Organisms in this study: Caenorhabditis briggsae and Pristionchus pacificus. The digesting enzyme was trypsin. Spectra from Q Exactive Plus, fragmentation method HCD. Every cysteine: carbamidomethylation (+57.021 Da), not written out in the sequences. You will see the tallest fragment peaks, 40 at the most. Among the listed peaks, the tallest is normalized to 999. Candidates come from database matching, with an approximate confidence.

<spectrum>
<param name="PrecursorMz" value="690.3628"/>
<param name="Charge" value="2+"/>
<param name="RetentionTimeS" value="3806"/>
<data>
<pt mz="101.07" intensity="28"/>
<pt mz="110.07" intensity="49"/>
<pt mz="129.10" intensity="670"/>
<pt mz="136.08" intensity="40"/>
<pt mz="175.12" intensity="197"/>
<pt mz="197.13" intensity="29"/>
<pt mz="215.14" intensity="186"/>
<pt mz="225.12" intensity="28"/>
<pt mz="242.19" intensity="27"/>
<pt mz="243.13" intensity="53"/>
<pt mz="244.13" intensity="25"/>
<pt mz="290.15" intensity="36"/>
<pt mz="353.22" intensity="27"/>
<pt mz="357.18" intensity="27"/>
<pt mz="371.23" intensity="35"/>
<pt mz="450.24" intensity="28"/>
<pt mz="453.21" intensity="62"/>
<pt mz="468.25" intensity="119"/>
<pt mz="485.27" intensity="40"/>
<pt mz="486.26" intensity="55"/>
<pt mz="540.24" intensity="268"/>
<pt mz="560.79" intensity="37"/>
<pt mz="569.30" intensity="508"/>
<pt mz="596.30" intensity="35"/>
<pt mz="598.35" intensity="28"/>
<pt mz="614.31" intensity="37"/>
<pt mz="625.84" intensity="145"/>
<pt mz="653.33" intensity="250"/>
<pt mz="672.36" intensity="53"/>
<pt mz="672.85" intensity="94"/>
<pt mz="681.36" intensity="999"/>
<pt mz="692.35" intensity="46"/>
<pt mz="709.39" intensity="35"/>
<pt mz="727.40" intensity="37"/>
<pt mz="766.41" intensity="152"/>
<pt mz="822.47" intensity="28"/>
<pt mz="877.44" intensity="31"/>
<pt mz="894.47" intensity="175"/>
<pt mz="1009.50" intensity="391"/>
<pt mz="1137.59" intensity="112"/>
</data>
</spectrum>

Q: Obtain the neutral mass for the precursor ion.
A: 1378.711 Da, from (m/z − 1.00728) × 2.

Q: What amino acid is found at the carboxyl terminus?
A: Arginine (R)

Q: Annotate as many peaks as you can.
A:
| m/z | ion |
|---|---|
| 175.12 | y1 +R |
| 290.15 | y2 +D |
| 453.21 | y3 +Y |
| 540.24 | y4 +S |
| 653.33 | y5 +L |
| 766.41 | y6 +L |
| 894.47 | y7 +Q |
| 1009.50 | y8 +D |
| 1137.59 | y9 +K |
| 569.30 | y9 2+ |
| 625.84 | y10 2+ +L |
| 243.13 | b2 +EL |
| 486.26 | b4 +KD |
| 614.31 | b5 +Q |
| 727.40 | b6 +L |
| 877.44 | y7-NH3 |
| 560.79 | y9-NH3 2+ |
| 225.12 | b2-H2O |
| 353.22 | b3-H2O |
| 468.25 | b4-H2O |
| 596.30 | b5-H2O |
| 709.39 | b6-H2O |
| 822.47 | b7-H2O |
| 215.14 | a2 |
| 681.36 | p-H2O 2+ |
| 242.19 | LK internal |
| 244.13 | KD internal |
| 357.18 | DQL internal |
| 485.27 | LKDQ internal |
| 101.07 | immonium Q |
| 136.08 | immonium Y |

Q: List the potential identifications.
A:
1. ELKDQLLSYDR (99%)